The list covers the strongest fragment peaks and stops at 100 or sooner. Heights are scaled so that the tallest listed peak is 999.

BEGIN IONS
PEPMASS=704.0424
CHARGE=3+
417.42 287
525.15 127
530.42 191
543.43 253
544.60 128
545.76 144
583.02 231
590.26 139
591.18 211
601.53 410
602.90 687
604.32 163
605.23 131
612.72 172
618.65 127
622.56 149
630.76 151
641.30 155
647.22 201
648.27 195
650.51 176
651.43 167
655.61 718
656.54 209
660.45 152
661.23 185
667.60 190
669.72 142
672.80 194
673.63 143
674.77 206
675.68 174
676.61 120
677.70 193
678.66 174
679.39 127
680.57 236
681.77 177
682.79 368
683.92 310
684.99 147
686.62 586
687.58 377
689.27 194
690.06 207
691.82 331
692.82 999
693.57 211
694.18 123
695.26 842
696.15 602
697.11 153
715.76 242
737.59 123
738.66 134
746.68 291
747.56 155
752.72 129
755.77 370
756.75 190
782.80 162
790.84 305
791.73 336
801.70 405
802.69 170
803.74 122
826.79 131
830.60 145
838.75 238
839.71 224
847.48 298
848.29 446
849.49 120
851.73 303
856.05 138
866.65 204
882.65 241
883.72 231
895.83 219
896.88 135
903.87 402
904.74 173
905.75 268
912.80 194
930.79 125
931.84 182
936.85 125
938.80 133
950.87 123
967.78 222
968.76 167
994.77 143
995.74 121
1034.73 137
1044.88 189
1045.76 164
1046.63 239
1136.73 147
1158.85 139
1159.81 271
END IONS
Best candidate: MRPPANALSQNETVAILER
ID confidence: 99%
PTMs: none; Monoisotopic mass: 2109.1001 Da; Precursor mass error: +2.5 ppm; Intensity explained: 17%; Bond coverage: 8 of 18; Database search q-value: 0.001; Termini: one end was not made by the enzyme; Order taken from the database: M1-N6, S9-N11, T13-V14, L17-R19
Ion assignments:
y3 +LER: 417.42
y4 +I: 530.42
y5 +A: 601.53
y7 +TV: 801.70
y8 +E: 930.79
y11(2+) +SQN: 630.76
b6: 667.60
b7 +A: 738.66
b8 +L: 851.73
b11(2+) +SQN: 591.18
b12(2+) +E: 655.61
b14(2+) +TV: 755.77
b15(2+) +A: 790.84
y7 M+1: 802.69

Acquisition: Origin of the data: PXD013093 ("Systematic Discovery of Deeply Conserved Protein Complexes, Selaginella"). Sampled organism(s): Selaginella moellendorffii. Sample details: run type: fraction series; material: green tissue; extract: native protein extract, size exclusion chromatography; fraction: SEC fraction 26. The peptides come from proteins digested with trypsin. Run on Orbitrap Fusion Lumos. Fragment tolerance: 0.5 m/z.